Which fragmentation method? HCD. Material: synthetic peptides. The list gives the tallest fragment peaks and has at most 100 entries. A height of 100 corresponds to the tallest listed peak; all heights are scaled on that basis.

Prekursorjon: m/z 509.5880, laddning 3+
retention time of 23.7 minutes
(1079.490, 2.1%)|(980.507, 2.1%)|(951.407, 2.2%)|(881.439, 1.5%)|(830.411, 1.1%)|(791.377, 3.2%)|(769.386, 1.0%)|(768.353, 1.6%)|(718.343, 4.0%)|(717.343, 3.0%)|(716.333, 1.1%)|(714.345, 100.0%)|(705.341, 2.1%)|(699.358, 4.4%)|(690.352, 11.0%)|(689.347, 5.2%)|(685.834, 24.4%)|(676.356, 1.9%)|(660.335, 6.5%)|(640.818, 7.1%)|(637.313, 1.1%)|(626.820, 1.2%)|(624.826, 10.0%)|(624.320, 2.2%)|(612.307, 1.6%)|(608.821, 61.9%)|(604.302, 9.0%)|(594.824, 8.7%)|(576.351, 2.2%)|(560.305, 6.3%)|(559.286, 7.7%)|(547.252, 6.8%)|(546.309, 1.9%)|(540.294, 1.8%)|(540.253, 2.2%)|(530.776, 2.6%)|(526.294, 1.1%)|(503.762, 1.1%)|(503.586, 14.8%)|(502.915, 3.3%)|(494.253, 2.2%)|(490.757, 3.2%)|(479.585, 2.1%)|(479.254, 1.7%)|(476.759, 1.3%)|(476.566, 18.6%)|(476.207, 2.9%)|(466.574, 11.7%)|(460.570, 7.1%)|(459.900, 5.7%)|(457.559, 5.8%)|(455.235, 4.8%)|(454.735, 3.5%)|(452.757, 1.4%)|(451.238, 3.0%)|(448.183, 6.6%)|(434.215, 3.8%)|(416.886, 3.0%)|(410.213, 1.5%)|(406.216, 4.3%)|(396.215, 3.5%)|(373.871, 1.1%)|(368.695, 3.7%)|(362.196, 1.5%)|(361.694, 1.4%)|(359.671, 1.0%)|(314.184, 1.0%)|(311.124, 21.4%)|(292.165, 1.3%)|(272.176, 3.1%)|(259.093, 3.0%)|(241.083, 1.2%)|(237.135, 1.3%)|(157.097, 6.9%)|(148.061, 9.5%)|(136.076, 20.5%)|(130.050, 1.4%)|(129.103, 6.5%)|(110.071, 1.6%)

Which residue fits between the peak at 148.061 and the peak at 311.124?
The separation is 163.063, consistent with tyrosine (Y) at residue mass 163.063.

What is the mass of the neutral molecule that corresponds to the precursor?
Multiplying (m/z − 1.00728) by 3 gives a neutral mass of 1525.742 Da.

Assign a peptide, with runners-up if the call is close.
VGYKKC[Carbamidomethyl]MLVHYE
ID confidence: 99%

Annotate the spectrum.
y_1	148.061
y_2	311.124
y_3	448.183
y_4	547.252
y_5	660.335
y_6	791.377
y_7	951.407
y_7²⁺	476.207
y_8²⁺	540.253
y_9²⁺	604.302
y_10²⁺	685.834
y_10³⁺	457.559
y_11²⁺	714.345
y_11³⁺	476.566
b_2	157.097
b_5	576.351
b_6²⁺	368.695
b_7²⁺	434.215
b_8	980.507
b_8²⁺	490.757
b_9²⁺	540.294
b_10²⁺	608.821
b_11²⁺	690.352
y_1-H2O	130.050
y_11-H2O²⁺	705.341
a_2	129.103
a_3	292.165
parent-H2O³⁺	503.586
internal VH	237.135
H immonium	110.071
Y immonium	136.076